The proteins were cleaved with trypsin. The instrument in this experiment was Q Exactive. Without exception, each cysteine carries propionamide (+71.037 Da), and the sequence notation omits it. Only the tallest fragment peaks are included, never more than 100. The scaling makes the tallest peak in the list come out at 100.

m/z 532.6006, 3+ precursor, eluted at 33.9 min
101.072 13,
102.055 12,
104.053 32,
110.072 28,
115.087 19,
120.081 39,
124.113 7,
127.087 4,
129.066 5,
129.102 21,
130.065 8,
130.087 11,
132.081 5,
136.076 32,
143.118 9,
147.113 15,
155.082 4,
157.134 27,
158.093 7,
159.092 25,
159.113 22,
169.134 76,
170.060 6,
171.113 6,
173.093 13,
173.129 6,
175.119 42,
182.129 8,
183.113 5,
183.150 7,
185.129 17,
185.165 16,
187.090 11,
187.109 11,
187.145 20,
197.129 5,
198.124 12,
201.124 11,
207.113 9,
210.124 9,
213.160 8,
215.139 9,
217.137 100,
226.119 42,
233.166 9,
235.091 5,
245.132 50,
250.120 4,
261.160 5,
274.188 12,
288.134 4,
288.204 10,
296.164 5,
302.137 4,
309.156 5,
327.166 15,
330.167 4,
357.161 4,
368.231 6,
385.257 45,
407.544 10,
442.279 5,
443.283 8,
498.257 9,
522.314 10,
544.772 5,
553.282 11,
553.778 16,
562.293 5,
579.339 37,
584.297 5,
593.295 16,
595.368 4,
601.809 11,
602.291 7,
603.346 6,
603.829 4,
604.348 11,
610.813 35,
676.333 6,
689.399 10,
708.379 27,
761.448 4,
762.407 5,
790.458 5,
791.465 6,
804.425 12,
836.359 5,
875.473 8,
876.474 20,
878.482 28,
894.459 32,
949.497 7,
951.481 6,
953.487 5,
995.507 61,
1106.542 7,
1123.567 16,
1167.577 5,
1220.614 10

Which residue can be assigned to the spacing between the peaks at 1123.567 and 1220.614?
Observed difference: 97.047. Matching residue: proline (P). Residue mass: 97.053.

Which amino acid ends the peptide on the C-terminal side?
Arginine, symbol R.

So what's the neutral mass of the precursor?
The value is 1594.780 Da, the product of (m/z − 1.00728) and 3.

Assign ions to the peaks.
y1 at 175.119, y2 at 288.204, y3 at 385.257, y4 at 522.314, y5 at 579.339, y6 at 708.379, y7 at 894.459, y8 at 995.507, y8++ at 498.257, y9 at 1123.567, y10 at 1220.614, y10++ at 610.813, y10+++ at 407.544, y11++ at 676.333, b2 at 245.132, y1-NH3 at 158.093, y3-NH3 at 368.231, y9-NH3 at 1106.542, y9-H2O++ at 553.282, y9-NH3++ at 553.778, y10-H2O++ at 601.809, a2 at 217.137, internal PQ-CO at 198.124, internal PQ at 226.119, internal TW at 288.134, internal PQT-H2O at 309.156, internal PQT at 327.166, internal MPQ at 357.161, Imm-Q at 101.072, Imm-E at 102.055, Imm-M at 104.053, Imm-H at 110.072, Imm-W at 159.092

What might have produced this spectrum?
IMMPQTWEGHPLR
Posterior probability: 99%